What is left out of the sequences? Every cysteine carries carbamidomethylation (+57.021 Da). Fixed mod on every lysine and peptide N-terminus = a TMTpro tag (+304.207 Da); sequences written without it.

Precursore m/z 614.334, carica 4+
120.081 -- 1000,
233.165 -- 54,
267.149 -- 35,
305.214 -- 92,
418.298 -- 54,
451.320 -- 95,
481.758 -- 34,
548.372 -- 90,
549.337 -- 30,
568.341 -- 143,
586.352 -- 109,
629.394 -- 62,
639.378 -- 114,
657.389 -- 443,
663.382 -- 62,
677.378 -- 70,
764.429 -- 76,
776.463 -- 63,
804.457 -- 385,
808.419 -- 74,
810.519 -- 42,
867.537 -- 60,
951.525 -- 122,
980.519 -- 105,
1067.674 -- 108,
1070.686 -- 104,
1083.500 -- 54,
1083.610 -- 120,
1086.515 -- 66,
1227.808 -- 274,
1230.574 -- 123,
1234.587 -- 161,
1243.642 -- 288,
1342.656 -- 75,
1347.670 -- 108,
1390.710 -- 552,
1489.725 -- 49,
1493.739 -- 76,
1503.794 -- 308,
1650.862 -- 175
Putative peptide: PPSAFFLFCSEYRPK (prob. 99%)
Calculated mass: 2453.3063 Da; Cleavages seen: 10 of 14; Measured neutral mass: 2453.307 Da; Residues the ladder does not order: P1-S3, S10-E11, Y12-R13
Ions assigned: 120.081 [immonium F], 305.214 [cleaved tag], 451.320 [y1], 548.372 [y2], 568.341 [b3-H2O], 586.352 [b3], 629.394 [a4], 639.378 [b4-H2O], 657.389 [b4], 776.463 [a5], 804.457 [b5], 867.537 [y4], 951.525 [b6], 1083.610 [y6], 1243.642 [y7], 1390.710 [y8], 1503.794 [y9], 1650.862 [y10]

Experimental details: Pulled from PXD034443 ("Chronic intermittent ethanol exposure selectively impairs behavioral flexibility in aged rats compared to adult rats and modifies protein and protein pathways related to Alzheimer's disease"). The biological material was derived from Rattus norvegicus. The sample: material: hippocampus; time: aged (70 weeks old at start); tmt mix: ethanol gavage and water gavage rats; fraction: 24. Proteins were cut into peptides with trypsin. The instrument in this experiment was Q Exactive HF.